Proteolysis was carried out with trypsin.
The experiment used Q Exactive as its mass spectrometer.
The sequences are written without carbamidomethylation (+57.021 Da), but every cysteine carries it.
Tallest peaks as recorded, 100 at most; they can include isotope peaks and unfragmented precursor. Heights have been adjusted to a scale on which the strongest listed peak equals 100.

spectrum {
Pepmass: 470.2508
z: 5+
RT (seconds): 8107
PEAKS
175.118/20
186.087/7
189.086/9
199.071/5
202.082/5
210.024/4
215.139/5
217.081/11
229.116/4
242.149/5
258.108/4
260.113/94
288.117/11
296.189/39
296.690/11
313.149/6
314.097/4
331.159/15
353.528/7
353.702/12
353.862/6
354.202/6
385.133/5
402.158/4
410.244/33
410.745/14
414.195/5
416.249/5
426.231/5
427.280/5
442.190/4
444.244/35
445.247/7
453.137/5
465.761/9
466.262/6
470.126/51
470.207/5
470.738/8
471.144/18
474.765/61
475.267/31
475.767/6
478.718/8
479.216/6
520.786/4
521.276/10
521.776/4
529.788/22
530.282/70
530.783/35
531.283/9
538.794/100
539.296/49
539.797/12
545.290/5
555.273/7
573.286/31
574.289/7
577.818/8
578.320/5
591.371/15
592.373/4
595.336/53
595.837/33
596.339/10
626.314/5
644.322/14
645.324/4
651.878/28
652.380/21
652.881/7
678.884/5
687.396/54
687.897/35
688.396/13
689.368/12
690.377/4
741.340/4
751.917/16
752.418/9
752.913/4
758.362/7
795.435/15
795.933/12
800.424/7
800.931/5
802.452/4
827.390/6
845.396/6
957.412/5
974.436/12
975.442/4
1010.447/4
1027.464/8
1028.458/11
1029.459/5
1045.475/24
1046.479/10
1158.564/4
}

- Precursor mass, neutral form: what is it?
  A neutral mass of 2346.218 Da follows from (m/z − 1.00728) × 5.

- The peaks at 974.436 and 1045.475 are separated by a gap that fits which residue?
  A residue mass of 71.037, that of alanine (A), matches the observed gap of 71.039.

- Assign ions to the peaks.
  y1 = 175.118, int. AN = 186.087, int. SE-CO = 189.086, int. SE-H2O = 199.071, int. NS = 202.082, int. SE = 217.081, int. DL = 229.116, int. IQ = 242.149, int. QE = 258.108, int. SEA = 288.117, y4 2+ = 296.189, y4 2+ M+1 = 296.690, b3-H2O = 313.149, b3 = 331.159, y5 2+ = 353.702, y5 2+ M+1 = 354.202, int. EANS = 402.158, y6 2+ = 410.244, y6 2+ M+1 = 410.745, b8-H2O 2+ = 414.195, a4 = 416.249, b4-H2O = 426.231, y3-NH3 = 427.280, b4 = 444.244, b4 M+1 = 445.247, y7-H2O 2+ = 465.761, y7-H2O 2+ M+1 = 466.262, y7 2+ = 474.765, y7 2+ M+1 = 475.267, y7 2+ M+2 = 475.767, b9-H2O 2+ = 478.718, b9-H2O 2+ M+1 = 479.216, y8-H2O 2+ = 529.788, y8-NH3 2+ = 530.282, y8-NH3 2+ M+1 = 530.783, y8-NH3 2+ M+2 = 531.283, y8 2+ = 538.794, y8 2+ M+1 = 539.296, y8 2+ M+2 = 539.797, a5 = 545.290, b5-H2O = 555.273, b5 = 573.286, b5 M+1 = 574.289, y4 = 591.371, y4 M+1 = 592.373, y9 2+ = 595.336, y9 2+ M+1 = 595.837, y9 2+ M+2 = 596.339, b6-H2O = 626.314, b6 = 644.322, b6 M+1 = 645.324, y10 2+ = 651.878, y10 2+ M+1 = 652.380, y10 2+ M+2 = 652.881, y11-NH3 2+ = 678.884, y11 2+ = 687.396, y11 2+ M+1 = 687.897, y11 2+ M+2 = 688.396, y5-NH3 = 689.368, y5-NH3 M+1 = 690.377, b7-NH3 = 741.340, y12 2+ = 751.917, y12 2+ M+1 = 752.418, y12 2+ M+2 = 752.913, b7 = 758.362, y13 2+ = 795.435, y13 2+ M+1 = 795.933, y6-NH3 = 802.452, b8-H2O = 827.390, b8 = 845.396, b9-NH3 = 957.412, b9 = 974.436, b9 M+1 = 975.442, b10-H2O = 1027.464, b10-NH3 = 1028.458, b10-NH3 M+1 = 1029.459, b10 = 1045.475, b10 M+1 = 1046.479, b11 = 1158.564

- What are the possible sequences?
  KSDLEANSEALIQEIDFLRR
P(correct): 0.99

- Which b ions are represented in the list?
  b3, b4, b5, b6, b7, b8, b9, b10 and b11.